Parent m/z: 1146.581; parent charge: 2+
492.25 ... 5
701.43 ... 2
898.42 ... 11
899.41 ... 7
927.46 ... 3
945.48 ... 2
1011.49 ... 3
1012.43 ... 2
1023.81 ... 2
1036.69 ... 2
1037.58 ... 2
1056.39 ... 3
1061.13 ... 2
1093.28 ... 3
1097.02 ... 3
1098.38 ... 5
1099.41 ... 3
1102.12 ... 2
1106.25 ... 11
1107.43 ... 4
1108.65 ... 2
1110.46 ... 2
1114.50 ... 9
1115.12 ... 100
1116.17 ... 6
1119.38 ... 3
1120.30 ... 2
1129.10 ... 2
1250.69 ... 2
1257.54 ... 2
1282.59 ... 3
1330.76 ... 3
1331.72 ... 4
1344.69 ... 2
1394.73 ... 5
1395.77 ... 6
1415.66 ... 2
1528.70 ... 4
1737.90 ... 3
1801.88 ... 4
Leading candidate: [+229.1629]-FDSFGDLSSASAIM[+15.9949]GNAK[+229.1629]
Match confidence: high
Modified residues: a TMT 6/10/11-plex tag on the N-terminus, oxidation on M14 and a TMT 6/10/11-plex tag on K18; Formula: C94[13C]8H160N22[15N]2O33S; Calculated mass: 2291.1509 Da; Bonds covered: 5 of 17; Neutral mass: 2291.147 Da
Labelled peaks: {"y8": 1036.69, "y12": 1394.73, "b2 +[+229.1629]-FD": 492.25, "b6": 898.42, "b7 +L": 1011.49, "b8 +S": 1098.38, "b6 iso1": 899.41, "b8 iso1": 1099.41}

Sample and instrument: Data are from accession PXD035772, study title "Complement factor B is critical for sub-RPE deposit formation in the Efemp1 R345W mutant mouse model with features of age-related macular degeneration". The sample was sourced from Mus musculus. Digestion of the proteins employed trypsin. Setup: Orbitrap Fusion Lumos, CID. MS2 resolution: low (0.5 m/z tolerance).